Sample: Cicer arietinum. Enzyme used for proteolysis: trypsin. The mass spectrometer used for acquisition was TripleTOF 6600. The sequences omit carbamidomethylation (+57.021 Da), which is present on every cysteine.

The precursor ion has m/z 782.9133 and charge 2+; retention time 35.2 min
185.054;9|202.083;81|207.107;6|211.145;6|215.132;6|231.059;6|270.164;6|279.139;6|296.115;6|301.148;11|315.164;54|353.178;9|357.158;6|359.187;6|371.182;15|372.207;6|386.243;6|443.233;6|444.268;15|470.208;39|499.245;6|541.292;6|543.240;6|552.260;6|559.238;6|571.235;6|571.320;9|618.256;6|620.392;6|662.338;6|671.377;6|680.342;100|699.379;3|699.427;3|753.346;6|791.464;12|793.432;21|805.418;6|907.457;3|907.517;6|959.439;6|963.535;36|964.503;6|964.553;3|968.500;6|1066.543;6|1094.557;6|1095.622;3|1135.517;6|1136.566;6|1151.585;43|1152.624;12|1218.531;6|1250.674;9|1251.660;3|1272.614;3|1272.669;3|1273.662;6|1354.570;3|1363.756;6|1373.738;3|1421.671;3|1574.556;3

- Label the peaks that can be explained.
  b2-NH3 185.054 | b2 202.083 | internal IP 211.145 | b3 315.164 | y3 470.208 | y5 680.342 | y6 793.432 | y8 963.535 | y9 1094.557 | b11 1095.622 | y10 1151.585 | y11 1250.674 | y12 1363.756

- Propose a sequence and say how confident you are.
  SNLVGMGIIPLCYK (confidence 99%)

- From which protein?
  Aconitate hydratase (LOC101495121, A0A1S2Z8R6), residues 892 to 905.

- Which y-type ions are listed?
  y3, y5, y6, y8, y9, y10, y11 and y12.

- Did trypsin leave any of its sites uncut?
  No missed cleavages.